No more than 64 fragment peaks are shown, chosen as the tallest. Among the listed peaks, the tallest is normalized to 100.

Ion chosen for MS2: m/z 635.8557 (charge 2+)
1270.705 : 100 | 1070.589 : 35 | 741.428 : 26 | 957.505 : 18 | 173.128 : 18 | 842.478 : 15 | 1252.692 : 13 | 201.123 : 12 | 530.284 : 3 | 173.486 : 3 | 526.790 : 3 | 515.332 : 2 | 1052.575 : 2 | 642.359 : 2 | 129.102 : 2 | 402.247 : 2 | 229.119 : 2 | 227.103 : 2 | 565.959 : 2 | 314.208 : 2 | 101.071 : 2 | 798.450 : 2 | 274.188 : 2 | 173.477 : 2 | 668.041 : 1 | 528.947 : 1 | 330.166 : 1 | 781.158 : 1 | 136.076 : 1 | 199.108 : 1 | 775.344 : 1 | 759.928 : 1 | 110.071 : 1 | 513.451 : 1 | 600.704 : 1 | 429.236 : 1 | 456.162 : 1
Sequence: TVLDTPEIQRV (confidence 99%)
Elemental formula: C55H95N15O19
Precursor mass error: +3.1 ppm
Bonds covered: 7 of 10
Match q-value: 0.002
Protein match: Nebulin (NEB, P20929)
Protein positions: 7798-7808
Annotated peaks: 101.071 (imm(Q)); 173.128 (a2); 199.108 (int TP); 201.123 (b2); 227.103 (int PE); 229.119 (int LD); 274.188 (y2); 314.208 (b3); 330.166 (int LDT); 402.247 (y3); 429.236 (b4); 515.332 (y4); 526.790 (y9-18(2+)); 530.284 (b5); 741.428 (y6); 842.478 (y7); 957.505 (y8); 1052.575 (y9-18); 1070.589 (y9); 1270.705 (precursor)

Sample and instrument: Species of origin: Homo sapiens. The study characterises the HLA class I immunopeptidome of an Ewing sarcoma cell line expressing HLA-A*02:01 to find presented epitopes of the tumour-associated antigen LOXHD1. Cells were analysed before and after interferon gamma exposure, and the eluted peptides were fractionated into pools before LC-MS. Sample details: run type: fraction series; strain: SK-N-MC expressing HLA-A*02:01; material: cells; health: Ewing sarcoma; treatment: untreated; extract: HLA class I peptides (bb7.2 immunoprecipitation); fraction: 9. Undigested sample; no protease applied. The mass spectrometer used for acquisition was Orbitrap Fusion.